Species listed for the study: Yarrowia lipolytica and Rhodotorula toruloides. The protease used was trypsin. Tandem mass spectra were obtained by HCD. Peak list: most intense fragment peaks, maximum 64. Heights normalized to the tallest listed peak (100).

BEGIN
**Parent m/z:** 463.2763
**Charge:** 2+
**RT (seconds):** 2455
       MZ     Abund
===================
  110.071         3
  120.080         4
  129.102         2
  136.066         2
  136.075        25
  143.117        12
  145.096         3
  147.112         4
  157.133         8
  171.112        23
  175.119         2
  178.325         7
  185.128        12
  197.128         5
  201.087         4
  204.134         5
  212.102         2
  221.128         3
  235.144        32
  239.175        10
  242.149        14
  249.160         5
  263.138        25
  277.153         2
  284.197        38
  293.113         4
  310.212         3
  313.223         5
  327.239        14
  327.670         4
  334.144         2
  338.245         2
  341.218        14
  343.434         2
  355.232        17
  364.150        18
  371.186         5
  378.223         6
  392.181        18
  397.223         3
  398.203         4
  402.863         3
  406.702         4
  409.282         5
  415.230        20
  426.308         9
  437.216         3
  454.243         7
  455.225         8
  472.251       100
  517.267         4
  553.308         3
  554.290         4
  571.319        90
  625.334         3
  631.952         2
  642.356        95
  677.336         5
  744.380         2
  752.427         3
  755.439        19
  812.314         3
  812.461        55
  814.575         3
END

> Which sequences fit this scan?
* LGLAVGPNGK	0.99

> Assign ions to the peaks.
y5 (472.251), y7 (642.356), y6 (571.319), y9 (812.461), b3 (284.197), b2 (171.112), y4 (415.230), y8 (755.439), b4 (355.232), internal GLAV (341.218), a4 (327.239), internal GLA (242.149), a2 (143.117), internal LA (185.128), y5-NH3 (455.225), internal LA-CO (157.133), y8²⁺ (378.223), y2 (204.134), y1 (147.112), y4-NH3 (398.203), y6-NH3 (554.290), y7-NH3 (625.334), internal PN (212.102), y1-H2O (129.102)